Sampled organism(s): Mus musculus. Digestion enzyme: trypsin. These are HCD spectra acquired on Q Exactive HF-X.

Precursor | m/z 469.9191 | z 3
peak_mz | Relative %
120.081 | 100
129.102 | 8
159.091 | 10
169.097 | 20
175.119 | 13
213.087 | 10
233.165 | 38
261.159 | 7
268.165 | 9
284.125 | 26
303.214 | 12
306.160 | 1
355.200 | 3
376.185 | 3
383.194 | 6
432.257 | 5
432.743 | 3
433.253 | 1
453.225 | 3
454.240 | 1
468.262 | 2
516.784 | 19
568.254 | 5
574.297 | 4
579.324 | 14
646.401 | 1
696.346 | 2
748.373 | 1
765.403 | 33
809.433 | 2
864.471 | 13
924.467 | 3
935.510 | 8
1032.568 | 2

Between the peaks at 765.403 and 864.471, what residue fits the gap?
Delta = 99.068; match: valine (V) (residue mass 99.068).

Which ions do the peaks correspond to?
y1 +R (175.119), y2 +K (303.214), y3 +E (432.257), y4 +F (579.324), y5 +W (765.403), y6 +V (864.471), y6^2 (432.743), y7 +A (935.510), y7^2 (468.262), y8 +P (1032.568), y8^2 (516.784), y9^2 +D (574.297), b2 +FL (261.159), b3 +D (376.185), y5-NH3 (748.373), a2 (233.165), int(PA) (169.097), int(DP) (213.087), int(PAV) (268.165), int(DPA) (284.125), int(DPAV) (383.194), Imm-F (120.081), Imm-W (159.091)

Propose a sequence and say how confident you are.
FLDPAVWFEKR
Confidence: firm

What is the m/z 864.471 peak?
What appears at m/z 864.471 is y6, namely the last 6 residues (VWFEKR), charge 1+.